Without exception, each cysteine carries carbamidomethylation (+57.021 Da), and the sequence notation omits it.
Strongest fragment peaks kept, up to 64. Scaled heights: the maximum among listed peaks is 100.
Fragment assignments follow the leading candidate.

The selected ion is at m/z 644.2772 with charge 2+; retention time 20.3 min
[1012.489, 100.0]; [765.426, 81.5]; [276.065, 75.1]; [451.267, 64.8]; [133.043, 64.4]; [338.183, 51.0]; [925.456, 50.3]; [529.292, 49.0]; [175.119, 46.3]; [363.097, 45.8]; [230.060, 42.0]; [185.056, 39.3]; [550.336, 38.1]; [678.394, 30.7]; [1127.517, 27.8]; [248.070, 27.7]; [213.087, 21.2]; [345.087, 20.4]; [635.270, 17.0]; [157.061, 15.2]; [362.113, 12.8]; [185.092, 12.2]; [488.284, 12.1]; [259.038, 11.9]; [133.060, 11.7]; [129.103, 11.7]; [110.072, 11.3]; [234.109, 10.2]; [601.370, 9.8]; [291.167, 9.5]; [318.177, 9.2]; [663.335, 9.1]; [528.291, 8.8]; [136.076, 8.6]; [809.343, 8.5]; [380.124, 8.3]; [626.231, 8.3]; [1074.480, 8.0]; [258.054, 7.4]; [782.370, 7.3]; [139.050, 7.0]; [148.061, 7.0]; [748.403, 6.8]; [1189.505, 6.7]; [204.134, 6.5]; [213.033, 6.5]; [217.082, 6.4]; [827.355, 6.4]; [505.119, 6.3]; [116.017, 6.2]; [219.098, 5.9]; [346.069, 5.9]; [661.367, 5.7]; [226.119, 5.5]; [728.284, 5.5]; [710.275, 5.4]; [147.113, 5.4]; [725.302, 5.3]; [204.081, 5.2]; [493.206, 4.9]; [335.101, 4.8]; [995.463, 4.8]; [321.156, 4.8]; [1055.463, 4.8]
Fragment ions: 175.119 y1; 338.183 y2; 451.267 y3; 550.336 y4; 678.394 y5; 765.426 y6; 925.456 y7; 1012.489 y8; 1127.517 y9; 276.065 b2; 363.097 b3; 321.156 y2-NH3; 661.367 y5-NH3; 748.403 y6-NH3; 995.463 y8-NH3; 258.054 b2-H2O; 345.087 b3-H2O; 505.119 b4-H2O; 133.043 a1; 248.070 a2; 335.101 a3; 635.270 prec-H2O++; 136.076 Y immonium
Peptide call: CDSCSQVLYR, probability 99%
Elemental formula: C51H82N16O19S2
Theoretical neutral mass: 1286.5384 Da
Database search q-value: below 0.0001
From protein: Acetyl-coenzyme A carboxylase carboxyl transferase subunit beta (accD, Q7N2B5)
Neutral mass: 1286.540 Da
Residues the ladder does not order: none

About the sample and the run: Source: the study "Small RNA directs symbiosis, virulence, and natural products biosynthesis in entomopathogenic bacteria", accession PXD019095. The sample was obtained from Photorhabdus laumondii. Protein cleavage by trypsin. MS used: Q Exactive.